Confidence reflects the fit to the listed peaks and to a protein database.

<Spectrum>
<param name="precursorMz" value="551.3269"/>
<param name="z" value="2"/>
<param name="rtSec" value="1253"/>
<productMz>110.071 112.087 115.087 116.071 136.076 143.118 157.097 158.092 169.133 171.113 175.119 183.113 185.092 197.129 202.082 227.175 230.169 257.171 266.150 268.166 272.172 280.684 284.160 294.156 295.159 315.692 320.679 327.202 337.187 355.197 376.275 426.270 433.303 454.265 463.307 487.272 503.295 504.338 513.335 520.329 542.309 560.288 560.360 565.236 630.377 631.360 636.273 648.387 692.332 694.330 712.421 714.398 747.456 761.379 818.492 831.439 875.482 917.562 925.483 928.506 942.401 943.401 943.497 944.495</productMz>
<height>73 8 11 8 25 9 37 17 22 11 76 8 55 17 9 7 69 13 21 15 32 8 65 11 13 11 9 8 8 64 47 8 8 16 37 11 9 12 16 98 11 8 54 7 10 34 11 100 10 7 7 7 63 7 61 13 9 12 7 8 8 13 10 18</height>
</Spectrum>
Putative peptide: SPVAVQGSK[+229.1629]
Conf.: very high
Modified residues: a TMT 6/10/11-plex tag on K9
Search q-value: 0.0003
Taxon: Mus musculus
Neutral mass: 1100.639 Da
Order not fixed by the main ion series: S1-P2
Fragment ions: 143.12 is int. VA-CO, 157.10 is a2, 169.13 is int. PV-CO, 171.11 is int. VA, 185.09 is b2, 197.13 is int. PV, 230.17 is cleaved tag, 266.15 is b3-H2O, 268.17 is int. PVA, 284.16 is b3, 315.69 is y4-H2O 2+, 327.20 is a4, 337.19 is b4-H2O, 355.20 is b4, 376.28 is y1, 426.27 is a5, 454.27 is b5, 463.31 is y2, 520.33 is y3, 630.38 is y4-H2O, 631.36 is y4-NH3, 648.39 is y4, 747.46 is y5, 818.49 is y6, 917.56 is y7

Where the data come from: Organism of origin: Mus musculus. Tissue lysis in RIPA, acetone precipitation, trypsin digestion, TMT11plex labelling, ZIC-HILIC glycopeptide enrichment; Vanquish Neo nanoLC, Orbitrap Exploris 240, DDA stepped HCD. Enzyme: trypsin. Fragmentation by HCD; spectra measured on Orbitrap Exploris 240.